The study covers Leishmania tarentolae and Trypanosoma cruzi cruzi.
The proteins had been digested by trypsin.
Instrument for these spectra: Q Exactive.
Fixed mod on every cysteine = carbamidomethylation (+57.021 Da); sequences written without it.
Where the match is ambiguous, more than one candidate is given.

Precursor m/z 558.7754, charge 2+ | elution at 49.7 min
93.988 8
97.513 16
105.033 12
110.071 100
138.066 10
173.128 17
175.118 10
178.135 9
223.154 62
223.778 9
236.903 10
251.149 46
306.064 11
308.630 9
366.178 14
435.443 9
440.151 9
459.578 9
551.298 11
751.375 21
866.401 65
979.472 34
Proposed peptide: HLN(deam)AEYVNR
Assignment confidence: very strong
Could also be: none found
Modifications: deamidation on N3
Chemical formula: C48H73N15O16
Share of listed intensity explained: 73%
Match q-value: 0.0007
Observed mass: 1115.536 Da
Peak annotations: 110.071 imm. H | 866.401 y7 | 223.154 a2 | 251.149 b2 | 979.472 y8 | 751.375 y6 | 366.178 b3 | 551.298 y4 | 175.118 y1